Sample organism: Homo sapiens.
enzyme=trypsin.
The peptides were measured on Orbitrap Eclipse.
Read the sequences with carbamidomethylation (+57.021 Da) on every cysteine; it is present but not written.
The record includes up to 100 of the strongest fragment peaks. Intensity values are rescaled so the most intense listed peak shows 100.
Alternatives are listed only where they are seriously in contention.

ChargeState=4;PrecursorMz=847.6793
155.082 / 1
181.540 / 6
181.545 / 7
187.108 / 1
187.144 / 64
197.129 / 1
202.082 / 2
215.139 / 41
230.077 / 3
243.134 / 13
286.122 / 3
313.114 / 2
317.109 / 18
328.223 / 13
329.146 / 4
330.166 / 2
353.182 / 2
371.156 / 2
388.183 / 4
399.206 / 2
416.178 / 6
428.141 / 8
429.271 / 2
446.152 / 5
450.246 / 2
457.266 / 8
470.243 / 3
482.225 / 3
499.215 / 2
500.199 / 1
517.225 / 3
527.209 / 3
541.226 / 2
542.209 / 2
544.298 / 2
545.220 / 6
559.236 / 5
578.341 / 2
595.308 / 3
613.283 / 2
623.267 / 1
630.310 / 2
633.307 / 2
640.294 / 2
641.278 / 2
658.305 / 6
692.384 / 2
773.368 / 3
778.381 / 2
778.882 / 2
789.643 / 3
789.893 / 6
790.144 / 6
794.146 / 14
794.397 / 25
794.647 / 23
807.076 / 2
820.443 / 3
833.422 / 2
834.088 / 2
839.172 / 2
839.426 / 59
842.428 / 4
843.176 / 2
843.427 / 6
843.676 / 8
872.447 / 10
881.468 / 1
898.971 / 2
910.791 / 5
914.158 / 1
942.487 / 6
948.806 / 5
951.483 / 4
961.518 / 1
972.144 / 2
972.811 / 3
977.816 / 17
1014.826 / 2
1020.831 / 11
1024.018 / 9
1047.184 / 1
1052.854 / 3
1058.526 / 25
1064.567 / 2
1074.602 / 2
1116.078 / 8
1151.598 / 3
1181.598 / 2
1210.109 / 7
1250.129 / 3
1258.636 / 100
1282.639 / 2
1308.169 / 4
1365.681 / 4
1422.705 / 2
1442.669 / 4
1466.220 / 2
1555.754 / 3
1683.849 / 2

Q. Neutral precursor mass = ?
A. Subtract 1.00728 from the m/z and multiply the result by 4: 3386.688 Da.

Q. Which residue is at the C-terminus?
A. The residue is arginine (R).

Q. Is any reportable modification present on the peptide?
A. No, there is none to report.

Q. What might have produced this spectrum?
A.
1. TILESNDVPGMLAYSLKLCMSLMQNKQFR	99%

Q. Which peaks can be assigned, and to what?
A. int. PG 155.082, a2 187.144, b2-H2O 197.129, int. SN 202.082, b2 215.139, int. ND 230.077, int. LE 243.134, int. PGM 286.122, int. SND 317.109, b3 328.223, int. NDV 329.146, int. LES 330.166, int. PGML 399.206, int. SNDV 416.178, a4 429.271, int. ESND 446.152, y3 450.246, b4 457.266, int. PGMLA 470.243, b5 544.298, y4 578.341, y10-NH3 2+ 633.307, y5 692.384, b7 773.368, y12 2+ 778.381, y12 2+ isotope 778.882, y27 4+ 794.146, y27 4+ isotope 794.397, y27 4+ 2nd isotope 794.647, y20 3+ 807.076, y6 820.443, y13-H2O 2+ 833.422, y21 3+ 839.426, y13 2+ 842.428, parent-H2O 4+ 843.176, parent-NH3 4+ 843.427, parent-NH3 4+ isotope 843.676, y14 2+ 898.971, y23 3+ 910.791, y15 2+ 942.487, y24 3+ 948.806, y7 951.483, y25 3+ 977.816, y26 3+ 1020.831, y16 2+ 1024.018, y27 3+ 1058.526, y8 1064.567, y18 2+ 1116.078, y9 1151.598, y19 2+ 1181.598, y20 2+ 1210.109, y21-NH3 2+ 1250.129, y21 2+ 1258.636, y10 1282.639, y22 2+ 1308.169, y23 2+ 1365.681, y24 2+ 1422.705, y11 1442.669, y25 2+ 1466.220, y12 1555.754, y13 1683.849